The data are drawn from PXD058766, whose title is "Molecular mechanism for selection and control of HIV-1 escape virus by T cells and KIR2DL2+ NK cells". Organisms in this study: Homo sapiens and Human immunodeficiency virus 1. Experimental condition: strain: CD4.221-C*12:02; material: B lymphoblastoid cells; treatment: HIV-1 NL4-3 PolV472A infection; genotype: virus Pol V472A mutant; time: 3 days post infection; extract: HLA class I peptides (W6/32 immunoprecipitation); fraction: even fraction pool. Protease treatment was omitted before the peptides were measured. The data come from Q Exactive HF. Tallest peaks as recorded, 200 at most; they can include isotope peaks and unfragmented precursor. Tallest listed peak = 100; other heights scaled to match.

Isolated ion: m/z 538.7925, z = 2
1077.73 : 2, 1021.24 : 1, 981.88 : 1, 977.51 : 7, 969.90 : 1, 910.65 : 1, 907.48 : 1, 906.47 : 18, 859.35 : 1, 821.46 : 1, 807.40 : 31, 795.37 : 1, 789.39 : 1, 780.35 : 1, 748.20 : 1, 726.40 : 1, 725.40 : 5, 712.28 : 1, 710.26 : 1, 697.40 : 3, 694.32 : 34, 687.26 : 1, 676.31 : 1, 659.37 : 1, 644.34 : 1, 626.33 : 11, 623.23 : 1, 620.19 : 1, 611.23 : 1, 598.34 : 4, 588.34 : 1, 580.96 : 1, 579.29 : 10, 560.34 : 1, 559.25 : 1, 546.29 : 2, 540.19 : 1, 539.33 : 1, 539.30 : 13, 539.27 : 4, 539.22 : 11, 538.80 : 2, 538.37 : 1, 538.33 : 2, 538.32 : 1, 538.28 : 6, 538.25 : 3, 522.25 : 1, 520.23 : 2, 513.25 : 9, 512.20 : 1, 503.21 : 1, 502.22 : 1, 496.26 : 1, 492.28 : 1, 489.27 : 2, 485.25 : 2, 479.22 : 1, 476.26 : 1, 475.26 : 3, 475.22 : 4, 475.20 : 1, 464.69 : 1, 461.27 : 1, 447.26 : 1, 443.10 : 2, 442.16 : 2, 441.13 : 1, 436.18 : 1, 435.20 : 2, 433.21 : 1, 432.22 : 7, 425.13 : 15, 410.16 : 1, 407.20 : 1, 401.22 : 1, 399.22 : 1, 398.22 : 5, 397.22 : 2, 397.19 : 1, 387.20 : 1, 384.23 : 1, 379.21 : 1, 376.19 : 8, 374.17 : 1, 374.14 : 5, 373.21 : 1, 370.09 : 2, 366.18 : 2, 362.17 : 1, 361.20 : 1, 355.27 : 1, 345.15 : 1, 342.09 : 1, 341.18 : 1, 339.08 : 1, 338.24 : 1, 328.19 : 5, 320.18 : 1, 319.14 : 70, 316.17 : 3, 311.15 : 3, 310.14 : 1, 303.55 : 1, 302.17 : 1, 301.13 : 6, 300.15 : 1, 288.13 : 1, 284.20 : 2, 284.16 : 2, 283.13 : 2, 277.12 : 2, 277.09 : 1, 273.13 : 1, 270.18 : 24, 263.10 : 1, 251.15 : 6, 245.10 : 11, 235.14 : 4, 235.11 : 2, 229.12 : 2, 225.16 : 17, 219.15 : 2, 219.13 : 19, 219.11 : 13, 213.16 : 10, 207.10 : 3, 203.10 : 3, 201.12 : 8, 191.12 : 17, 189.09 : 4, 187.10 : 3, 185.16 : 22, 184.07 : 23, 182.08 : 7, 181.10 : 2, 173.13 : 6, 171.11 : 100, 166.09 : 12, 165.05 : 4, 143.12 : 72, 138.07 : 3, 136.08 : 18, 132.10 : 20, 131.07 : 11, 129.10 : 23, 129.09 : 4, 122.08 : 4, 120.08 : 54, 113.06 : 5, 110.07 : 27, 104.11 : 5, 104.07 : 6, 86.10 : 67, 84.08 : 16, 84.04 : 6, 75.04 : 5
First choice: VAVLDFIHY
Certainty: near certain
Other possibilities: none
Mods: none
Formula: C53H77N11O13
Mass error: +0.2 ppm
Explained intensity: 60%
Cleavages seen: 8 of 8
Residues the ladder does not order: none
Peak assignments:
86.10	imm. L/I
110.07	imm. H
120.08	imm. F
136.08	imm. Y
143.12	a2
171.11	b2
182.08	y1
185.16	internal-VL-CO
201.12	internal-LD-CO
213.16	internal-VL
229.12	internal-LD
235.11	internal-DF-CO
251.15	internal-IH
263.10	internal-DF
270.18	b3
284.20	internal-AVL
301.13	y2-H2O
319.14	y2
328.19	internal-VLD
376.19	internal-LDF
398.22	internal-FIH
399.22	internal-AVLD
432.22	y3
475.26	internal-VLDF
476.26	internal-VLDF isotope
489.27	internal-LDFI
513.25	internal-DFIH
538.80	p++
579.29	y4
676.31	y5-H2O
694.32	y5
789.39	y6-H2O
807.40	y6
906.47	y7
907.48	y7 isotope
977.51	y8